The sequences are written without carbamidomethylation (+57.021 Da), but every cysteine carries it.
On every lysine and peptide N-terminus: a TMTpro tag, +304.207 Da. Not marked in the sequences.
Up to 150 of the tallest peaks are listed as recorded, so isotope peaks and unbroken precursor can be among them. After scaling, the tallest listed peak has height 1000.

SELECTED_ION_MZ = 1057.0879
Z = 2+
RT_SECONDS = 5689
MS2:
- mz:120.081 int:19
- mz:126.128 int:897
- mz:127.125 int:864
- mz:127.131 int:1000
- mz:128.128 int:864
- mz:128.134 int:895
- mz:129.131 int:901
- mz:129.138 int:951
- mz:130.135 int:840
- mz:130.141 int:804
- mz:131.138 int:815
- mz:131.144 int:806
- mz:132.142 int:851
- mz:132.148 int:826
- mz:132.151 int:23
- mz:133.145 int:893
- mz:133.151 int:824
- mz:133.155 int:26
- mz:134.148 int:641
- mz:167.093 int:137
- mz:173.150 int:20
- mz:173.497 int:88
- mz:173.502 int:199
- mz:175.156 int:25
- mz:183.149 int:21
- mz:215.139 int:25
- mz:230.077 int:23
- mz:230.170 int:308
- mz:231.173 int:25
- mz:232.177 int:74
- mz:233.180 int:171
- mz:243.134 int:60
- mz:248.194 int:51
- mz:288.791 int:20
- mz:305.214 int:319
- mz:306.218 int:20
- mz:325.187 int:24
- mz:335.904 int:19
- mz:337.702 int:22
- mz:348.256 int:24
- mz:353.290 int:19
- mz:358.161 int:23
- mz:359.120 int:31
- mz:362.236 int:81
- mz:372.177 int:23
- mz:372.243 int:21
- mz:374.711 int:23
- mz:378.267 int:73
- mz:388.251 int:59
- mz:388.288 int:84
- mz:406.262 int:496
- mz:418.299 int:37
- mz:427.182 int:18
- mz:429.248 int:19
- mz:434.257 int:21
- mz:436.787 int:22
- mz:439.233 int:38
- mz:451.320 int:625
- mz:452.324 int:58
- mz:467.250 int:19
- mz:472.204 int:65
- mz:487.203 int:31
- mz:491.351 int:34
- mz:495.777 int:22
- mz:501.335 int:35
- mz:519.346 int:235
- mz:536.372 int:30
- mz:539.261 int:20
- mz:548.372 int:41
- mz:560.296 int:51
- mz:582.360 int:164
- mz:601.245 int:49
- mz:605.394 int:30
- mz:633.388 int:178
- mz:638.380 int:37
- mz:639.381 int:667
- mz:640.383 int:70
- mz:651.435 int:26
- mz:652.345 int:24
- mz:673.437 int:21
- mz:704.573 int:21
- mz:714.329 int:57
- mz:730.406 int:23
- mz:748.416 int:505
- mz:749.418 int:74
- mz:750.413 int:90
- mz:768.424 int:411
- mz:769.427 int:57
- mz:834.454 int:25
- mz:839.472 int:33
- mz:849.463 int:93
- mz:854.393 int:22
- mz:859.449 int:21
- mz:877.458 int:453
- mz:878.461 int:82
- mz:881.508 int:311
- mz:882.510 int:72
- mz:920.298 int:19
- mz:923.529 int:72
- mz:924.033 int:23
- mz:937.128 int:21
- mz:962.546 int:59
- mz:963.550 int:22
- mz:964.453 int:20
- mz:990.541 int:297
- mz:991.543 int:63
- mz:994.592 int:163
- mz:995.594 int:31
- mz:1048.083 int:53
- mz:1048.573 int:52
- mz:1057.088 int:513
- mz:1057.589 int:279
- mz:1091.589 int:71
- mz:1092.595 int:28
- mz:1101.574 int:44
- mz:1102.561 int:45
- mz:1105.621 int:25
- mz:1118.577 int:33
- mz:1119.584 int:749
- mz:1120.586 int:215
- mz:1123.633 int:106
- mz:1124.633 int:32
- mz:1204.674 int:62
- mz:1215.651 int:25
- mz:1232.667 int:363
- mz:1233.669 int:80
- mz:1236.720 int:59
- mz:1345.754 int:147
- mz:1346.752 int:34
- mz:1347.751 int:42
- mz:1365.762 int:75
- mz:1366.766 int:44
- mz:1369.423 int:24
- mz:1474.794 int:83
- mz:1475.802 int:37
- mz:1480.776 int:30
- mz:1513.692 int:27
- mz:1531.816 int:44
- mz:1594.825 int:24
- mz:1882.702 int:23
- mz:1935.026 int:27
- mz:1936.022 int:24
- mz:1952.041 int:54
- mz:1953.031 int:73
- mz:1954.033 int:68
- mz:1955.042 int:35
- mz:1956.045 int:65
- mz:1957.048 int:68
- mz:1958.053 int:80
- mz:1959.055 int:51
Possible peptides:
  TLNDELEIIEGMK [99%]
Molecular formula: C80[13C]14H159N17[15N]4O30S
Error: -1.0 ppm
Share of listed intensity explained: 88%
Backbone bonds with an ion: 12 of 12
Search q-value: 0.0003
From protein: 60 kDa heat shock protein, mitochondrial (Hspd1, P63039)
Ion assignments:
  126.13 tag reporter
  127.13 tag reporter
  127.13 tag reporter
  128.13 tag reporter
  128.13 tag reporter
  129.13 tag reporter
  129.14 tag reporter
  130.14 tag reporter
  130.14 tag reporter
  131.14 tag reporter
  131.14 tag reporter
  132.14 tag reporter
  132.15 tag reporter
  132.15 tag reporter
  133.15 tag reporter
  133.15 tag reporter
  133.16 tag reporter
  134.15 tag reporter
  215.14 internal EL-28
  230.08 internal ND
  243.13 internal EL
  305.21 cleaved tag
  306.22 cleaved tag iso1
  358.16 internal DEL
  359.12 internal NDE
  372.18 internal ELE
  378.27 a1
  406.26 b1
  451.32 y1
  452.32 y1 iso1
  472.20 internal LNDE
  487.20 internal DELE
  491.35 a2
  501.34 b2-18
  519.35 b2
  582.36 y2
  605.39 a3
  633.39 b3
  639.38 y3
  640.38 y3 iso1
  730.41 b4-18
  748.42 b4
  749.42 b4 iso1
  750.41 y4-18
  768.42 y4
  769.43 y4 iso1
  849.46 a5
  859.45 b5-18
  877.46 b5
  878.46 b5 iso1
  881.51 y5
  882.51 y5 iso1
  962.55 a6
  963.55 a6 iso1
  990.54 b6
  991.54 b6 iso1
  994.59 y6
  995.59 y6 iso1
  1048.08 precursor-18^2
  1057.09 precursor^2
  1057.59 precursor^2 iso1
  1091.59 a7
  1092.60 a7 iso1
  1101.57 b7-18
  1102.56 b7-17
  1105.62 y7-18
  1119.58 b7
  1120.59 b7 iso1
  1123.63 y7
  1124.63 y7 iso1
  1204.67 a8
  1215.65 b8-17
  1232.67 b8
  1233.67 b8 iso1
  1236.72 y8
  1345.75 b9
  1346.75 b9 iso1
  1347.75 y9-18
  1365.76 y9
  1366.77 y9 iso1
  1474.79 b10
  1475.80 b10 iso1
  1480.78 y10
  1531.82 b11
  1594.83 y11

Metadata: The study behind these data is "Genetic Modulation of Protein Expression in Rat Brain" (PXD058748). Biological source: Rattus norvegicus. The sample: material: whole brain. Protease used: trypsin. Spectra were acquired by HCD fragmentation; the instrument was Orbitrap Fusion.